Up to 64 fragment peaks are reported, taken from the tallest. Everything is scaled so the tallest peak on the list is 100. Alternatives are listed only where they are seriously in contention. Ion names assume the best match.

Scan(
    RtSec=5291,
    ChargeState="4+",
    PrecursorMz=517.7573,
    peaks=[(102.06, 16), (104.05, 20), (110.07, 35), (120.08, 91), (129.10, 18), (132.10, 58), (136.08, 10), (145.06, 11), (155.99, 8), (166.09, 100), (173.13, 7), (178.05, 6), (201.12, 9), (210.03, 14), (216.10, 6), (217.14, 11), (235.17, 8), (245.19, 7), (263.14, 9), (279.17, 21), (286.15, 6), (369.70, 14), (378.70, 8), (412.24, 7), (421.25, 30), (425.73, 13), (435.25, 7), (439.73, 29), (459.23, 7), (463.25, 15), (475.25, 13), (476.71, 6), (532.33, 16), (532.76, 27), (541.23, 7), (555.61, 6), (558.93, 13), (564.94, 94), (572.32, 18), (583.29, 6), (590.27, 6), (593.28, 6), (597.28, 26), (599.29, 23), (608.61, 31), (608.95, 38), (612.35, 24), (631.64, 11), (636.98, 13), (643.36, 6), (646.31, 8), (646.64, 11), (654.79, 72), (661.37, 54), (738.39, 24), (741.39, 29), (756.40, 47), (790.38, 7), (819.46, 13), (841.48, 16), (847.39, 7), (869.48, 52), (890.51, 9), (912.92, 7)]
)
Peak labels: 102.06 -> imm E; 104.05 -> imm M; 110.07 -> imm H; 132.10 -> y1; 245.19 -> y2; 286.15 -> ER internal; 439.73 -> b7++; 475.25 -> b8++; 532.33 -> y4; 532.76 -> b9++; 564.94 -> b14+++; 597.28 -> b10++; 608.61 -> b15+++; 608.95 -> b15+++ iso1; 612.35 -> b5; 643.36 -> y5-H2O; 646.31 -> b16+++; 646.64 -> b16+++ iso1; 654.79 -> b11++; 661.37 -> y5; 741.39 -> b6
Best candidate: LRNIDEHAN(deam)EDVERMLL
Certainty: confident
Molecular formula: C86H142N26O31S
Calculated monoisotopic mass: 2067.0055 Da
Bonds covered: 12 of 16
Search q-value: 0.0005
From protein: Ras-related protein Rab-10 (RAB10, P61026)
Protein positions: 104-120
Organism: Homo sapiens
Precursor neutral mass: 2067.000 Da

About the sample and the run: The sample analysed here came from Homo sapiens. Recorded for this sample: material: prefrontal cortex, sarkosyl-insoluble filament extract; clinical group: FTLD-TDP type C; extract: sarkosyl-insoluble, chymotrypsin digest; fraction: 1. The enzyme used for digestion was chymotrypsin. MS/MS on Q Exactive Plus, fragmentation by HCD.